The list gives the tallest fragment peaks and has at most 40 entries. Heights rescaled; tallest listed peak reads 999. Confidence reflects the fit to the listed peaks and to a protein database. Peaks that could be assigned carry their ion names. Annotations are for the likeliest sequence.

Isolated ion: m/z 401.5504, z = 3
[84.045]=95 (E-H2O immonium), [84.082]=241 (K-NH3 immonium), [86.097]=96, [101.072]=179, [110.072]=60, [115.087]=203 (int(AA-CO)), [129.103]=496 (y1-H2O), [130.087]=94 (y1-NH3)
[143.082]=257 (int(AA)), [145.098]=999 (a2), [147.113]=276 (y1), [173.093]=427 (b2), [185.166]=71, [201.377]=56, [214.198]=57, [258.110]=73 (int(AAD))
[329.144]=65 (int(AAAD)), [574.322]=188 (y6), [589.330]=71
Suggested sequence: TAAADAKAEGAVK
P(correct): 90%
Alternative assignments: -
Modifications: none
Monoisotopic mass: 1201.6303 Da
Precursor error: -0.7 ppm
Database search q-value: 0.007

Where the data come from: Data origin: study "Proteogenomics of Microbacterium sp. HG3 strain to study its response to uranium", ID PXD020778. Sample origin: Microbacterium sp. Proteins were digested with trypsin. The measurements were made on Q Exactive HF.